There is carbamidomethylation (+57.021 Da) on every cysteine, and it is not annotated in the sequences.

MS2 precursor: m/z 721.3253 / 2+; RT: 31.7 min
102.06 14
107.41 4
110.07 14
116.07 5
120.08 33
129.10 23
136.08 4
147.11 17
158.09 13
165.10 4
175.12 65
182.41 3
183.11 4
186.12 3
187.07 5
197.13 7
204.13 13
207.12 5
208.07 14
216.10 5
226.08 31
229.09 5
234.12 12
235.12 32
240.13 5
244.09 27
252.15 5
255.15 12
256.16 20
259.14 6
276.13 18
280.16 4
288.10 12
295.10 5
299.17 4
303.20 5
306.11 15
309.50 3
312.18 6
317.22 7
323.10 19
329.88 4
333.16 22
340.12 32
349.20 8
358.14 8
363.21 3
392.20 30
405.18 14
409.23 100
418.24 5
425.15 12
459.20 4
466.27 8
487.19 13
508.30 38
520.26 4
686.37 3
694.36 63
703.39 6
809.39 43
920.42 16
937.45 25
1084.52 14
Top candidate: ENNFQDGEVPHR
P(correct): 99%
Not ruled out: none found
Mods: none
Formula: C60H88N20O22
Calculated mass: 1440.6382 Da
Precursor mass error: -1.5 ppm
Explained intensity: 67%
Bonds covered: 9 of 11
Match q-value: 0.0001
Source protein: m7GpppN-mRNA hydrolase (DCP2, P53550)
Position in protein: 662-673
Stretches of unproven order: E1-N2, G7-E8
Labelled peaks:
y1 175.12
y2 312.18
y3 409.23
y4 508.30
y6 694.36
y7 809.39
y8 937.45
y9 1084.52
b2 244.09
b3 358.14
y1-NH3 158.09
y3-NH3 392.20
y8-NH3 920.42
b2-H2O 226.08
b3-H2O 340.12
b4-H2O 487.19
a1 102.06
a2 216.10
int(GE) 187.07
int(VP) 197.13
int(PH-CO) 207.12
int(NN) 229.09
int(PH) 235.12
int(FQ) 276.13
imm H 110.07
imm F 120.08

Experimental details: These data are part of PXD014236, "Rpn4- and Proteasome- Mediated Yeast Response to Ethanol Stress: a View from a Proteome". The biological source of the sample is Saccharomyces cerevisiae. Cells lysed by sonication in ProteaseMAX, reduced, alkylated, trypsin digested, desalted on Oasis HLB. Nano LC C18 (120 min gradient) on Q Exactive HF, DDA top 15. Sample details: medium: YPD. enzyme=trypsin. The measurements were made on Q Exactive HF.